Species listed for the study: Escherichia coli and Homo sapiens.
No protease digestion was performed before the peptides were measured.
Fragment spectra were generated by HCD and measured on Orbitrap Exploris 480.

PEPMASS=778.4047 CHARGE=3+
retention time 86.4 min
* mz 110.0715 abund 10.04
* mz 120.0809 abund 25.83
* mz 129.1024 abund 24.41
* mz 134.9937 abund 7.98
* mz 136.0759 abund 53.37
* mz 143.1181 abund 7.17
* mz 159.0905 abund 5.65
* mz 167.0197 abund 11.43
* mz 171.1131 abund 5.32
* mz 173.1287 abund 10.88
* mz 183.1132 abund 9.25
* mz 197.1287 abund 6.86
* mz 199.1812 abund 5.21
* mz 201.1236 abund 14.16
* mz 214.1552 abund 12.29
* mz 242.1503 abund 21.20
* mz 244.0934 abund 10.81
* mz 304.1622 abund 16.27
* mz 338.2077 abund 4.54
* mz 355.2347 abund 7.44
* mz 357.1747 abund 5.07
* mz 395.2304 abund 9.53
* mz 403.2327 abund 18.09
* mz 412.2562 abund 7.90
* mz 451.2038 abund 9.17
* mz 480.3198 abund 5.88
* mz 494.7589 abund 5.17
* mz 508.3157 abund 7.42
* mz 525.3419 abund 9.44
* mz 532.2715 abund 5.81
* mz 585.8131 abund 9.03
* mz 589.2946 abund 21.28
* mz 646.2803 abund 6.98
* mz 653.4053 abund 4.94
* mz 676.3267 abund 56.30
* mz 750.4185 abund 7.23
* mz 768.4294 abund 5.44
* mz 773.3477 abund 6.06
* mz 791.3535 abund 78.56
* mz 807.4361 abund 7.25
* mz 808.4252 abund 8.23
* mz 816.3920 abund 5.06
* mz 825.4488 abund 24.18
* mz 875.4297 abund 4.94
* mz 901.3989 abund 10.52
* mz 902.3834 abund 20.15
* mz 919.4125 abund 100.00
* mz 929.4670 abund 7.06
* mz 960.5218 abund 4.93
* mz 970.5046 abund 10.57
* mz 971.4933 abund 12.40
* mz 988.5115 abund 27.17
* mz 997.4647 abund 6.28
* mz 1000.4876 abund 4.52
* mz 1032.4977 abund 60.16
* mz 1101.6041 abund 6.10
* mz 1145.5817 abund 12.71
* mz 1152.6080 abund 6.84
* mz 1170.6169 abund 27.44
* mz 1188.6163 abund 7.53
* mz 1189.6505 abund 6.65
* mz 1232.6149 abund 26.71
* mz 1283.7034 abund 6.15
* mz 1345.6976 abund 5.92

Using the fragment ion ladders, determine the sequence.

The precursor m/z of 778.4047 at charge 3+ translates to a neutral mass of 2332.192 Da.

y ladder from the C-terminus, baseline water + proton = 19.018:
y2 304.1622: +285.1444 = a gap consistent with E + R, or V + W
y3 403.2327: +99.0705 = V
y4 532.2715: +129.0388 = E
y5 589.2946: +57.0231 = G
y6 676.3267: +87.0321 = S
y7 791.3535: +115.0268 = D
y8 919.4125: +128.0590 = Q
y9 1032.4977: +113.0852 = L/I
y10 1145.5817: +113.0840 = L/I
y11 1232.6149: +87.0332 = S
y12 1345.6976: +113.0827 = L/I
Intact peptide (MH+) less the final y ion: 987.50 = a gap that this step does not resolve

b ions, from the N-terminus, starting at a proton (1.007):
b2 242.1503: +241.1430 = a gap consistent with L/I + Q
b3 355.2347: +113.0844 = L/I
b4 412.2562: +57.0215 = G
b5 525.3419: +113.0857 = L/I
b6 653.4053: +128.0634 = Q
b7 768.4294: +115.0241 = D
b8 825.4488: +57.0194 = G
b9 988.5115: +163.0627 = Y
b10 1101.6041: +113.0926 = L/I

The steps fix {241.1430}LGLQDGYLSLLQDSGEV{285.1444}, where a mass stands for residues that they leave open. L is written for L/I.

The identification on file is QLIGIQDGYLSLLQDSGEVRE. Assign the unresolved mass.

The gap of 241.1430 is QL, calculated 241.143.
The gap of 285.1444 is RE, calculated 285.144.
Peptide mass: 2332.191 Da (calculated).

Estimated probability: 99%
Peak labels: Y immonium = 136.0759, int(IG-CO) = 143.1181, int(IG) = 171.1131, int(LS-CO) = 173.1287, int(LS-H2O) = 183.1132, int(LS) = 201.1236, a2 = 214.1552, b2 = 242.1503, int(QD) = 244.0934, y2 = 304.1622, b3-NH3 = 338.2077, b3 = 355.2347, int(IQD) = 357.1747, b4-NH3 = 395.2304, y3 = 403.2327, b4 = 412.2562, y8-H2O(2+) = 451.2038, b5-NH3 = 508.3157, b5 = 525.3419, y4 = 532.2715, y5 = 589.2946, b6 = 653.4053, y6 = 676.3267, b7-H2O = 750.4185, b7 = 768.4294, y7-H2O = 773.3477, y7 = 791.3535, b8-H2O = 807.4361, b8-NH3 = 808.4252, b8 = 825.4488, y8-H2O = 901.3989, y8-NH3 = 902.3834, y8 = 919.4125, a9 = 960.5218, b9-H2O = 970.5046, b9-NH3 = 971.4933, b9 = 988.5115, y9 = 1032.4977, b10 = 1101.6041, y10 = 1145.5817, b11-H2O = 1170.6169, y11 = 1232.6149, b12-H2O = 1283.7034, y12 = 1345.6976